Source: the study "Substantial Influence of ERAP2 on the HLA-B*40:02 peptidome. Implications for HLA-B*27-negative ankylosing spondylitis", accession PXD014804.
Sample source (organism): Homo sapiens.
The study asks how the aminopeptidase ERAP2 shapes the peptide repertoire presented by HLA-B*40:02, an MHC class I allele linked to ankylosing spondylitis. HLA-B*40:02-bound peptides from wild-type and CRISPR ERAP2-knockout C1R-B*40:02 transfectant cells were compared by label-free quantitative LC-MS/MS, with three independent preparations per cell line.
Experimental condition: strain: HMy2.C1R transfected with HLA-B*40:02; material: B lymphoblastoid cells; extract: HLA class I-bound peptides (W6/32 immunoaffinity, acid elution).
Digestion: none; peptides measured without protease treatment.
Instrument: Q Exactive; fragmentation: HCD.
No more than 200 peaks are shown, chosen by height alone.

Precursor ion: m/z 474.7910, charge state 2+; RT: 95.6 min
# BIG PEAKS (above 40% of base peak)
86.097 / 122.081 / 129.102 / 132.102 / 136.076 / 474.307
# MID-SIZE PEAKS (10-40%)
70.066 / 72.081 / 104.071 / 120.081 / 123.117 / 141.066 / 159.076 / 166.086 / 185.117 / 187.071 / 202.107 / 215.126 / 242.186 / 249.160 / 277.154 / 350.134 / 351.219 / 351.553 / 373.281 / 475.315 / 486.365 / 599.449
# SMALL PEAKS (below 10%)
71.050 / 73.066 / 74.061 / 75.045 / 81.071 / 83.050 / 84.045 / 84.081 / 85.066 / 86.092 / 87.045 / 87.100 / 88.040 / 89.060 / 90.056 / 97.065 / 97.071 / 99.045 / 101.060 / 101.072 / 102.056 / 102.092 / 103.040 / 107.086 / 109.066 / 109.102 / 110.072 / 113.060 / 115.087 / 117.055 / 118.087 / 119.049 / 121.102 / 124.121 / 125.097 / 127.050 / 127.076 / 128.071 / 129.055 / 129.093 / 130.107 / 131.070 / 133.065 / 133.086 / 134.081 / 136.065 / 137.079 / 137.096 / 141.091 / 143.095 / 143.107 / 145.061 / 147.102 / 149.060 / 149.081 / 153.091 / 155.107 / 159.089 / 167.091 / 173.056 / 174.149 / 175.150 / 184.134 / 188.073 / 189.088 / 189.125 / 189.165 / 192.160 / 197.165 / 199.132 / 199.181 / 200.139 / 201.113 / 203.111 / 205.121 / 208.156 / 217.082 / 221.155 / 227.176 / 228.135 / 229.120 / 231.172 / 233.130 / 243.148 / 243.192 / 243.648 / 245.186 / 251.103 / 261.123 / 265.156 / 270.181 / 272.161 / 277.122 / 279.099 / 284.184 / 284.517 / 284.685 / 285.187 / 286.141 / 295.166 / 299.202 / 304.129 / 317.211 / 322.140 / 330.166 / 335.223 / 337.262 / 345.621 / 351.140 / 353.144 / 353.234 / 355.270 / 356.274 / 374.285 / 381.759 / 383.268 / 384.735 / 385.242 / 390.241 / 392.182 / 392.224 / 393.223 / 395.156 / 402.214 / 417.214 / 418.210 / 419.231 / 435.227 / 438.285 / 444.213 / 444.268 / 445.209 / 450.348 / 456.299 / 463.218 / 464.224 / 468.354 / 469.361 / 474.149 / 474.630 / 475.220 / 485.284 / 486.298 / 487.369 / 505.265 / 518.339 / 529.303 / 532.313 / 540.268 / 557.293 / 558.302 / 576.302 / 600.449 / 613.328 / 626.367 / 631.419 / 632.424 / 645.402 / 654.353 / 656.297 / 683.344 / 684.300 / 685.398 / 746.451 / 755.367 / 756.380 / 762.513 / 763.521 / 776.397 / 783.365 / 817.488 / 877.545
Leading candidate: ADYLIKLL, 65% / ADYLLKLL, 35%
The sequence fits with Ile and with Leu.
Precursor neutral mass: 947.567 Da
Annotated peaks (top candidate):
m/z 84.08: imm K-NH3
m/z 86.10: imm L/I
m/z 87.10: imm L/I M+1
m/z 88.04: imm D
m/z 132.10: y1
m/z 136.08: imm Y
m/z 137.08: imm Y M+1
m/z 159.08: a2
m/z 187.07: b2
m/z 188.07: b2 M+1
m/z 227.18: y2-H2O
m/z 245.19: y2
m/z 322.14: a3
m/z 350.13: b3
m/z 351.14: b3 M+1
m/z 355.27: y3-H2O
m/z 356.27: y3-H2O M+1
m/z 373.28: y3
m/z 374.29: y3 M+1
m/z 381.76: y6 2+
m/z 390.24: YLI internal
m/z 392.18: DYL internal
m/z 435.23: a4
m/z 445.21: b4-H2O
m/z 463.22: b4
m/z 464.22: b4 M+1
m/z 468.35: y4-H2O
m/z 469.36: y4-H2O M+1
m/z 486.37: y4
m/z 487.37: y4 M+1
m/z 505.27: DYLI internal
m/z 576.30: b5
m/z 599.45: y5
m/z 600.45: y5 M+1
m/z 762.51: y6
m/z 763.52: y6 M+1
m/z 817.49: b7
m/z 877.55: y7